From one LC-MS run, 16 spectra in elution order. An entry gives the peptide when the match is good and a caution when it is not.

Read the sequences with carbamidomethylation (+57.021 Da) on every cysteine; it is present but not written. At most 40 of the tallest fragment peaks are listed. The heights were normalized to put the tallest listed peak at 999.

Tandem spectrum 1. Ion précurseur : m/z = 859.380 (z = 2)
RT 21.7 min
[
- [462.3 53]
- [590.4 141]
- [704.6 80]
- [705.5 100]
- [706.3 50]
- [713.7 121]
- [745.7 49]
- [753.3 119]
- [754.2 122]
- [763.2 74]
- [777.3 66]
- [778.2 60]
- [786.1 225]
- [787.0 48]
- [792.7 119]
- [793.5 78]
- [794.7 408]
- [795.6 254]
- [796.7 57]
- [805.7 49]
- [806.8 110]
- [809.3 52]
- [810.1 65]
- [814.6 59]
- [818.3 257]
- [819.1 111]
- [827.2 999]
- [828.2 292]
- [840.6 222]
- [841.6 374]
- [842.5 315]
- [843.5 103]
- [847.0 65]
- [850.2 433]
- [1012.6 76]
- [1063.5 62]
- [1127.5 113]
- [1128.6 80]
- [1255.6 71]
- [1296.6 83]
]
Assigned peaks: 850.2 is precursor-H2O++, 786.1 is b12++, 590.4 is y4, 713.7 is y11++, 1127.5 is b9, 705.5 is y5, 1296.6 is y10, 704.6 is y11-H2O++, 1128.6 is b9 isotope, 1012.6 is b8, 1255.6 is b10, 462.3 is y3, 706.3 is y5 isotope
Sequences that fit:
1. YKENSQM[Oxidation]DDKWEK isolated at M+1 (confidence 0.99)
Calculated mass: 1715.7461 Da
Source protein: Vacuolar protein sorting-associated protein 35 (Vps35, Q9EQH3)
Protein's organism: Mus musculus
Order not fixed by the main ion series: Y1-K2, N4-D8, W11-E12

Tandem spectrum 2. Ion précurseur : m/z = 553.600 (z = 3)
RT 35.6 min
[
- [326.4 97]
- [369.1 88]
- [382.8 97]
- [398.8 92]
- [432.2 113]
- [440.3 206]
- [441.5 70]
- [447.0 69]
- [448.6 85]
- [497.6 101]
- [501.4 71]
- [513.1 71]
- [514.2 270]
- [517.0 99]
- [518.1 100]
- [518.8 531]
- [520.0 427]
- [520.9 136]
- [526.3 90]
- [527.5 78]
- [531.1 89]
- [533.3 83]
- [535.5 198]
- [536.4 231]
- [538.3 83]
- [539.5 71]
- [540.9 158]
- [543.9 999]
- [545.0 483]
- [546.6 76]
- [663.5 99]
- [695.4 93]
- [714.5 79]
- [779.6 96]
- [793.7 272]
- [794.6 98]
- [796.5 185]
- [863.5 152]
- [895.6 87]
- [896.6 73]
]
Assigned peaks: no ion series assigned
Sequences that fit: none found

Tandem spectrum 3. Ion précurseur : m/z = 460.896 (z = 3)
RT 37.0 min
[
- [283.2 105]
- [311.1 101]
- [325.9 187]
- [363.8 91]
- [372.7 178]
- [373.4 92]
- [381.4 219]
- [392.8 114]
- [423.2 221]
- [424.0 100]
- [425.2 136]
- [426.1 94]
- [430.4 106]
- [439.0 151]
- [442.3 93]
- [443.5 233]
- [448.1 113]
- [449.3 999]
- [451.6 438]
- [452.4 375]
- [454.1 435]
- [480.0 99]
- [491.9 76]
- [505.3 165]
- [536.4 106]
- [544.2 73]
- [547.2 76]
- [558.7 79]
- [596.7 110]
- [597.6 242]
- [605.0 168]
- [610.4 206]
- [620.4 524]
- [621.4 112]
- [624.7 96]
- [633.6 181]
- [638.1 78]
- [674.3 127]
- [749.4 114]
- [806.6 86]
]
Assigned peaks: 620.4 is y5, 423.2 is b4 or y7++, 381.4 is b7++, 633.6 is y11++, 605.0 is y10++, 505.3 is y4, 439.0 is b8++, 621.4 is y5 isotope, 536.4 is b5, 480.0 is y8++
Sequences that fit:
1. N[Deamidated]GLHLPQDTQEK (confidence 0.90)
Calculated mass: 1379.6681 Da
Source protein: Thimet oligopeptidase (Thop1, Q8C1A5)
Protein's organism: Mus musculus
Order not fixed by the main ion series: L3-H4, P6-Q7, T9-K12

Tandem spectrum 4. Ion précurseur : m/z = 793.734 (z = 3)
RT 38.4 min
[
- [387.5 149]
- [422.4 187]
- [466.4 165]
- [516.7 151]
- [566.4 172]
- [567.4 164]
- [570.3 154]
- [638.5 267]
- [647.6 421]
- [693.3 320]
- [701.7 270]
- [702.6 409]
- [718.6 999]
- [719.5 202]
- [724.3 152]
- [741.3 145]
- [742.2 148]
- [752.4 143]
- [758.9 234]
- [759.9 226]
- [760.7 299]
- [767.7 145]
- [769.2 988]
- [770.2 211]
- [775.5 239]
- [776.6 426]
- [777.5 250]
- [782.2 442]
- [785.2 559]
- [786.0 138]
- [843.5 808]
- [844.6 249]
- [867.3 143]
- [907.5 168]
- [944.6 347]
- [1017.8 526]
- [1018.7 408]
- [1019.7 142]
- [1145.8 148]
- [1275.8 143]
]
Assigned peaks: 718.6 is b15++, 769.2 is b16++, 843.5 is y8, 647.6 is y6, 944.6 is y9, 638.5 is b7, 844.6 is y8 isotope, 758.9 is y15++, 422.4 is y8++, 566.4 is b12-H2O++, 867.3 is b18++
Sequences that fit:
1. LPSPTAAPQQSASQATPVTQ[Deamidated]GQGR (confidence 0.45)
2. LPSPTAAPQQSASQATPVTQGQ[Deamidated]GR (confidence 0.40)
3. another sequence or form (confidence 0.15)
Source protein: Synapsin-1 (Syn1, O88935)
Protein's organism: Mus musculus

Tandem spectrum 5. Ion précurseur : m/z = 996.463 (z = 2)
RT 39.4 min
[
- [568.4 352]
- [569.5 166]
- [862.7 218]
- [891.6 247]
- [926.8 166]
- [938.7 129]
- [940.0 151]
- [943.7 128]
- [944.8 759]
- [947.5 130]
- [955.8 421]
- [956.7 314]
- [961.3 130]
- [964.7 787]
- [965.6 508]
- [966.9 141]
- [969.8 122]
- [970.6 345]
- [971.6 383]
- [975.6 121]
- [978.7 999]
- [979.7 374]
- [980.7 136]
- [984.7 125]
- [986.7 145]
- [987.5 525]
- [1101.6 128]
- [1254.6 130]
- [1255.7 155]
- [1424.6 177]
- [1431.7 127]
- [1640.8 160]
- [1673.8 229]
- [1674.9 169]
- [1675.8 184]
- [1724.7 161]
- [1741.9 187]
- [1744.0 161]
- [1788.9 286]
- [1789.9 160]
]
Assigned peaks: 987.5 is precursor-H2O++, 568.4 is y11-H2O++, 1788.9 is b17, 891.6 is y9, 1673.8 is b16, 862.7 is y17-H2O++, 1741.9 is y17, 1674.9 is b16 isotope, 1724.7 is y17-NH3, 1789.9 is b17 isotope, 1640.8 is y16, 940.0 is y18++, 986.7 is b9, 1254.6 is y12, 1101.6 is b10
Sequences that fit:
1. LHTTGDLTM[Oxidation]DTDLTAAN[Deamidated]GK (confidence 0.70)
2. another sequence or form (confidence 0.30)

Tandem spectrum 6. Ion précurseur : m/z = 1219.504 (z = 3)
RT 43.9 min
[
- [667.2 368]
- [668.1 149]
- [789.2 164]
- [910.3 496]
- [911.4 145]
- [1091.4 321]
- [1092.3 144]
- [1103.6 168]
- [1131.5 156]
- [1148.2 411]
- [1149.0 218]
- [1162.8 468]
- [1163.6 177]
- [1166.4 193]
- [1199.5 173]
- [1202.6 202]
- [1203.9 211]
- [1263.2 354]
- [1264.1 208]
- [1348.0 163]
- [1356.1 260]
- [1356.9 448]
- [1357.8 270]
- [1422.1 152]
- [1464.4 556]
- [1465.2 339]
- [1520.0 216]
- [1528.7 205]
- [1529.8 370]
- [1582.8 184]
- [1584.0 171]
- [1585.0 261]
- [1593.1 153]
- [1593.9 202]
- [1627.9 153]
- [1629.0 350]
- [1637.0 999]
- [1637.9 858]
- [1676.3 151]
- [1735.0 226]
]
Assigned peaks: 1637.0 is y29++, 1464.4 is y26++, 910.3 is y17++, 1162.8 is b21++ or y31+++, 1148.2 is y21++, 667.2 is y12++, 1263.2 is y23++, 1091.4 is y20++, 1356.1 is y24++, 1528.7 is y27++, 1103.6 is y9, 789.2 is y14++, 1131.5 is b10, 1593.1 is y28++
Sequences that fit:
1. AVNVSEESEWTENSFQGGQEDGGDDKETHGECK isolated at M+1 (confidence 0.40)
2. AVNVSEESEWTENSFQGGQ[Deamidated]EDGGDDKETHGECK (confidence 0.15)
3. AVNVSEESEWTENSFQ[Deamidated]GGQEDGGDDKETHGECK (confidence 0.05)
4. AVNVSEESEWTEN[Deamidated]SFQGGQEDGGDDKETHGECK (confidence 0.05)
5. another sequence or form (confidence 0.35)

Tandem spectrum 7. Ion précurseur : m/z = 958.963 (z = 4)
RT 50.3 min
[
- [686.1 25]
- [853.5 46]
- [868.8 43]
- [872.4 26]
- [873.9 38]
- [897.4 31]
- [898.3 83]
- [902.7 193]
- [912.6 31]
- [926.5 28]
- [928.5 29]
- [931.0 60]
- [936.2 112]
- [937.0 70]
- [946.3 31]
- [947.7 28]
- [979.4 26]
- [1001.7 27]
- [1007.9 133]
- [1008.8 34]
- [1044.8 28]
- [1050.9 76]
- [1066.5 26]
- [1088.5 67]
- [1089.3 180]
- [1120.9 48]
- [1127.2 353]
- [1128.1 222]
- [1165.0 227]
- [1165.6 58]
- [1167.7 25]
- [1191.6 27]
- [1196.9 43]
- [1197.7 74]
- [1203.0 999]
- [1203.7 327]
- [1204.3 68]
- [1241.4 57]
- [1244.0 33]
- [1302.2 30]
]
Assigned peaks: 1203.0 is y32+++, 1127.2 is y30+++, 1007.9 is y27+++, 936.2 is y25+++, 1165.6 is b21++, 1302.2 is y23++, 872.4 is y8
Sequences that fit:
1. IINLDNESQTTSSSNNEKPEQEKEEDIAVLAEEK isolated at M+1 (confidence 0.60)
2. another sequence or form (confidence 0.40)

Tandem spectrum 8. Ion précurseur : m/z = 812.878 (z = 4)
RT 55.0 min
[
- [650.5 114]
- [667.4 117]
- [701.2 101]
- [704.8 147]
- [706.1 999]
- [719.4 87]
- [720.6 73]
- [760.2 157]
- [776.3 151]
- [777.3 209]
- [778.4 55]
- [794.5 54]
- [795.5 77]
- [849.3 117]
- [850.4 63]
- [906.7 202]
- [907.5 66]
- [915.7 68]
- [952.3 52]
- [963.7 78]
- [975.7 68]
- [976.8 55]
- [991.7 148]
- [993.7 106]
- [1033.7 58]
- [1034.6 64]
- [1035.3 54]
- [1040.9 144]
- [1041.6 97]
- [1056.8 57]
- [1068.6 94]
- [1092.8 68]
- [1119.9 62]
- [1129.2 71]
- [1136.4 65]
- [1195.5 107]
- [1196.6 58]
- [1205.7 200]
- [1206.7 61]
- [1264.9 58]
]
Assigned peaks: 906.7 is y17++ or b14++, 776.3 is b12++, 991.7 is y26+++, 704.8 is y19+++, 1040.9 is y27+++, 849.3 is y16++, 650.5 is b10++ or y18+++, 993.7 is y8, 963.7 is b15++, 1136.4 is b9, 1056.8 is y19++
Sequences that fit:
1. KFTQCNVEEYHDFLNSGGGACLFNKPSK isolated at M+1 (confidence 0.35)
2. KFTQCNVEEYHDFLN[Deamidated]SGGGACLFNKPSK (confidence 0.25)
3. KFTQCN[Deamidated]VEEYHDFLNSGGGACLFNKPSK (confidence 0.05)
4. KFTQCNVEEYHDFLNSGGGACLFN[Deamidated]KPSK (confidence 0.05)
5. another sequence or form (confidence 0.30)

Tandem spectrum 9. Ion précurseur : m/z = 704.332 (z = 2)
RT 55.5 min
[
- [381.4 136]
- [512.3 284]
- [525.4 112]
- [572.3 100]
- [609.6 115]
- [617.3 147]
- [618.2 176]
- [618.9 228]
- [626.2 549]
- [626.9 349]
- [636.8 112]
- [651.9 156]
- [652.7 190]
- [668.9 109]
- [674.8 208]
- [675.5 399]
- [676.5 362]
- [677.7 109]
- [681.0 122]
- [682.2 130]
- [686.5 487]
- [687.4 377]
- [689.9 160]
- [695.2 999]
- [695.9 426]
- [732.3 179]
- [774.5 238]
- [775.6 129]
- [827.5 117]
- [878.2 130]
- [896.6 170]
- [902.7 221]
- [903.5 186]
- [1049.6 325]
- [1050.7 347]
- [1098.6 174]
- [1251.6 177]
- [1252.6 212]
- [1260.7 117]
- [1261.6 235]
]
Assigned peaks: 695.2 is precursor-H2O++, 626.2 is y10++, 675.5 is y5, 1049.6 is y8, 512.3 is y4, 774.5 is y6, 1261.6 is b11, 902.7 is y7, 1251.6 is y10, 1098.6 is b10, 896.6 is b8, 617.3 is b6-NH3, 381.4 is y3, 775.6 is y6 isotope, 525.4 is y8++
Sequences that fit:
1. GVN[Deamidated]SFQVYMAYK (confidence 0.75)
2. GVNSFQ[Deamidated]VYMAYK (confidence 0.20)
Source protein: Dihydropyrimidinase-related protein 1 (Crmp1, P97427)
Protein's organism: Mus musculus

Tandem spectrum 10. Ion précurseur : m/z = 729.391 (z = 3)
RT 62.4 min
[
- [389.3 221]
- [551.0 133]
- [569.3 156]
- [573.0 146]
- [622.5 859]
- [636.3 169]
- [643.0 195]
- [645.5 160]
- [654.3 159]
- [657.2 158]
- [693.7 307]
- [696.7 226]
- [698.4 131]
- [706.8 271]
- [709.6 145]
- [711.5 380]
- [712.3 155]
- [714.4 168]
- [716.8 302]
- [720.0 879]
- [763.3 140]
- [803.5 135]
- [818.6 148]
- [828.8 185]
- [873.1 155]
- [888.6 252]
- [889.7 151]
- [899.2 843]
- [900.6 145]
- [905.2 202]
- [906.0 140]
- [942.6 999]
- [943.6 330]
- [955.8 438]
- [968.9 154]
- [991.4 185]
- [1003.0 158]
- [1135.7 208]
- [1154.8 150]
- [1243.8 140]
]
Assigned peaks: 942.6 is y8, 622.5 is b11++, 899.2 is y16++, 955.8 is y17++, 943.6 is y8 isotope, 389.3 is b3, 714.4 is b13++, 657.2 is y5, 1154.8 is y10, 573.0 is b10++, 1243.8 is b11
Sequences that fit:
1. FKLPPGEYVLVPSTFEPHK isolated at M+1 (confidence 0.75)
2. another sequence or form (confidence 0.25)

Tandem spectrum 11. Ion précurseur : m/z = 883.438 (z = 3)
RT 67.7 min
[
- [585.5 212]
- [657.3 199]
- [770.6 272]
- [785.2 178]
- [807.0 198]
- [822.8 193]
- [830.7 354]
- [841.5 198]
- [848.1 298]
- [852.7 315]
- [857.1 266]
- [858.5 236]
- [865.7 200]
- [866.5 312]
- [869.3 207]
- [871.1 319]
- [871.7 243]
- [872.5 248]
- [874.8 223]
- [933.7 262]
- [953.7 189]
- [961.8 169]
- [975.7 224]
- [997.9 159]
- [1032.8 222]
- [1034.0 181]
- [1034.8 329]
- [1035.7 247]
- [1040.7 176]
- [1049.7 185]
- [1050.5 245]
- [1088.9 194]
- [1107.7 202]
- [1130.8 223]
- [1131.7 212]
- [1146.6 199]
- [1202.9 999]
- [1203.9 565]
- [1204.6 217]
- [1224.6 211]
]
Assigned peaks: 1202.9 is b21++, 1034.8 is y9, 770.6 is y7, 933.7 is y8, 1035.7 is y9 isotope, 858.5 is b15++, 975.7 is b17++, 1130.8 is y10-NH3 or a10, 1032.8 is y18++, 585.5 is b5, 1146.6 is b20++
Sequences that fit:
1. EITQIQDTNDIN[Deamidated]DITYADLNLPK (confidence 0.35)
2. EITQIQDTN[Deamidated]DINDITYADLNLPK (confidence 0.30)
3. EITQIQ[Deamidated]DTNDINDITYADLNLPK (confidence 0.10)
4. EITQ[Deamidated]IQDTNDINDITYADLNLPK (confidence 0.05)
5. another sequence or form (confidence 0.20)

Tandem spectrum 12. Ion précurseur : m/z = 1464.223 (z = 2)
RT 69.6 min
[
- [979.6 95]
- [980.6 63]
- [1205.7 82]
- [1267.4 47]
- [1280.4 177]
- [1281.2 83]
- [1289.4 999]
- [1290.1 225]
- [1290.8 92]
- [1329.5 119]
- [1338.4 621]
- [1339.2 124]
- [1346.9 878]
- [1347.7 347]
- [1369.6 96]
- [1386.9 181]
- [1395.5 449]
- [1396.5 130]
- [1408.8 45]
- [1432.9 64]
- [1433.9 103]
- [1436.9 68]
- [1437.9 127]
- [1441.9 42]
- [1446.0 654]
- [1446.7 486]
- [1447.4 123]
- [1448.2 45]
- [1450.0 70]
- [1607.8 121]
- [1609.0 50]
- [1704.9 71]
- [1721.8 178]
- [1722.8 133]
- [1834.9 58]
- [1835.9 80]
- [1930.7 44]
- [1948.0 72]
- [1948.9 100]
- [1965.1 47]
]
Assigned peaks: 1289.4 is y21++, 1346.9 is y22++, 1395.5 is y23++, 1721.8 is y13, 1280.4 is y21-H2O++, 1722.8 is y13 isotope, 1607.8 is y12, 1369.6 is y10, 979.6 is y7 or b9, 1205.7 is b11, 1835.9 is y14 isotope, 1834.9 is y14, 1609.0 is y12 isotope
Sequences that fit:
1. HPN[Deamidated]GTQETILLNHTFNETQIEWFR isolated at M+1 (confidence 0.65)
2. HPNGTQETILLN[Deamidated]HTFNETQIEWFR isolated at M+1 (confidence 0.10)
3. HPNGTQETILLNHTFNETQIEWFR isolated at M+2 (confidence 0.10)
4. another sequence or form (confidence 0.15)
Source protein: Aconitate hydratase, mitochondrial (Aco2, Q99KI0)
Protein's organism: Mus musculus

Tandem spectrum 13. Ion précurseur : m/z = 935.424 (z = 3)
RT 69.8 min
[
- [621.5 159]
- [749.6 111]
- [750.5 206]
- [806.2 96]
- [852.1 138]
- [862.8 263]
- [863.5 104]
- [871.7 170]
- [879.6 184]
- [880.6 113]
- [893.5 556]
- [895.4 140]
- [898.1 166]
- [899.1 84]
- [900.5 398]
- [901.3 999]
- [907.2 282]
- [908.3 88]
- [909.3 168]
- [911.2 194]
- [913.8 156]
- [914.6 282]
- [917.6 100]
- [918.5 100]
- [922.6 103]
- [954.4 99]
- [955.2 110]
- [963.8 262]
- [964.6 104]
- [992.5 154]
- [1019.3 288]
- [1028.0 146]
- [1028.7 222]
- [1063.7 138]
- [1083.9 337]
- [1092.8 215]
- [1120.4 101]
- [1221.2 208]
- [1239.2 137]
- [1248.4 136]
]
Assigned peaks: 1083.9 is b19-H2O++, 907.2 is b16++, 914.6 is b17-H3PO4++, 963.8 is b17++, 1092.8 is b19++, 750.5 is y6, 879.6 is y7, 871.7 is b15++, 898.1 is b16-H2O++, 621.5 is y5, 992.5 is y8, 1028.0 is b18++, 1063.7 is y9, 1239.2 is b22-H2O++, 1248.4 is b22++, 880.6 is y7 isotope
Sequences that fit:
1. EHS[Phospho]NEHVTESVADLLALEEPVDYK (confidence 0.45)
2. EHSNEHVTES[Phospho]VADLLALEEPVDYK (confidence 0.20)
3. EHSNEHVT[Phospho]ESVADLLALEEPVDYK (confidence 0.15)
4. another sequence or form (confidence 0.20)

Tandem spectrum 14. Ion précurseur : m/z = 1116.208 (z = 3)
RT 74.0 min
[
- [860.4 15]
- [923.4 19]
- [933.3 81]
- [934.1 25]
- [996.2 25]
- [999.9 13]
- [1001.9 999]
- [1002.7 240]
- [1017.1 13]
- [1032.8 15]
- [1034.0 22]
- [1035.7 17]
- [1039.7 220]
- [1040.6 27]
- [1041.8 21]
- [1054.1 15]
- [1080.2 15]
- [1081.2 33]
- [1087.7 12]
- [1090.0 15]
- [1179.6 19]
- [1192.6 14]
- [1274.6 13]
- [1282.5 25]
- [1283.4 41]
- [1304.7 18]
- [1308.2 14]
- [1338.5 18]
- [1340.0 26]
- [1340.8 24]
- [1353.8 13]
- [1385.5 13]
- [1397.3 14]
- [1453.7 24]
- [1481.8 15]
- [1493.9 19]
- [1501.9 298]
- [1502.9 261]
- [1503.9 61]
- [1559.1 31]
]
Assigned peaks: 1001.9 is y28+++, 1501.9 is y28++, 1039.7 is y29+++, 1559.1 is y29++, 1340.0 is y24++, 1282.5 is y23++, 1453.7 is y27++
Sequences that fit:
1. MVIPGGIDVN[Deamidated]TYLQKPSQGMTSADDFFQGTK (confidence 0.20)
2. MVIPGGIDVNTYLQ[Deamidated]KPSQGMTSADDFFQGTK (confidence 0.10)
3. MVIPGGIDVNTYLQKPSQGMTSADDFFQ[Deamidated]GTK (confidence 0.10)
4. MVIPGGIDVNTYLQKPSQ[Deamidated]GMTSADDFFQGTK (confidence 0.05)
5. another sequence or form (confidence 0.55)

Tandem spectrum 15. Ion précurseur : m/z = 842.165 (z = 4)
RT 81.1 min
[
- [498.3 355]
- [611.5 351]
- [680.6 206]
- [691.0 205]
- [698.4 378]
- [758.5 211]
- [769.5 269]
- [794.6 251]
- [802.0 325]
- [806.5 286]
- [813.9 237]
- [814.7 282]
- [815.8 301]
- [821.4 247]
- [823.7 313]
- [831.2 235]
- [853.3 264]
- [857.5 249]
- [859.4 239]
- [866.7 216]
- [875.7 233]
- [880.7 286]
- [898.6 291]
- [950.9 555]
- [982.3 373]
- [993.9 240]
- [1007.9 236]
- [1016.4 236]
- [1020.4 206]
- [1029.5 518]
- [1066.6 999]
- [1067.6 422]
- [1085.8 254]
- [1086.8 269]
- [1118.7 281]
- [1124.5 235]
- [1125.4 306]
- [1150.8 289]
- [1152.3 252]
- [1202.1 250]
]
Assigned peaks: 1066.6 is y9, 1029.5 is b20++, 1067.6 is y9 isotope, 698.4 is y5, 498.3 is y3, 611.5 is y4, 880.7 is b17++, 769.5 is y6, 1085.8 is b21++, 1202.1 is y21++, 857.5 is b9-H2O
Sequences that fit:
1. EAAYQAGLASPENSEQLIIALEPEAASIYCR isolated at M+1 (confidence 0.50)
2. EAAYQAGLASPEN[Deamidated]SEQLIIALEPEAASIYCR (confidence 0.25)
3. EAAYQAGLASPENSEQ[Deamidated]LIIALEPEAASIYCR (confidence 0.05)
4. another sequence or form (confidence 0.20)
Source protein: Heat shock 70 kDa protein 12A (Hspa12a, Q8K0U4)
Protein's organism: Mus musculus

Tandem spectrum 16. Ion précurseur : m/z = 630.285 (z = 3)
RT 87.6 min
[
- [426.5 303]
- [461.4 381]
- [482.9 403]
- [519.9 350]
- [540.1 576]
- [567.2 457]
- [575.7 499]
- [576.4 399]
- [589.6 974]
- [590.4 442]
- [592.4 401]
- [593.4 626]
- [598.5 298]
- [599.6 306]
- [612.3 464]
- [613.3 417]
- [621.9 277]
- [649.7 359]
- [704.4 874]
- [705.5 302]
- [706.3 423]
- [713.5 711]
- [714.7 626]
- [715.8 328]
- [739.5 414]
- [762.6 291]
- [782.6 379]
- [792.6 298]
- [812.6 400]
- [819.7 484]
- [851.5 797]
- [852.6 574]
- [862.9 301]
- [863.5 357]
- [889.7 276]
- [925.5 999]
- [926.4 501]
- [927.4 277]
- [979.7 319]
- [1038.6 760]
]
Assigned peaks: 925.5 is b8, 704.4 is y6, 851.5 is y7, 1038.6 is b9, 593.4 is b10++, 926.4 is b8 isotope, 590.4 is y5, 739.5 is b6, 482.9 is y8++, 592.4 is b5, 461.4 is y4, 649.7 is y11++, 863.5 is y15++, 519.9 is b9++, 705.5 is y6 isotope
Sequences that fit:
1. YAEDIFGELFNEAHSF (confidence 0.99)
Calculated mass: 1887.8315 Da
Source protein: Actin-binding protein WASF1 (Wasf1, Q8R5H6)
Protein's organism: Mus musculus
Specificity: one end was not made by the enzyme
Order not fixed by the main ion series: A2-I5, G7-E8, A13-F16

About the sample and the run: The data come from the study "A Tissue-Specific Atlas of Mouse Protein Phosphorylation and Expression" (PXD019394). Species: Mus musculus. Recorded for this sample: run type: fraction series; material: brain; extract: whole proteome, in-gel tryptic digest; fraction: 6. Proteins were digested with trypsin. Instrument used: LTQ Orbitrap. Fragmentation used: CID. Fragment m/z values are accurate only to about 0.5.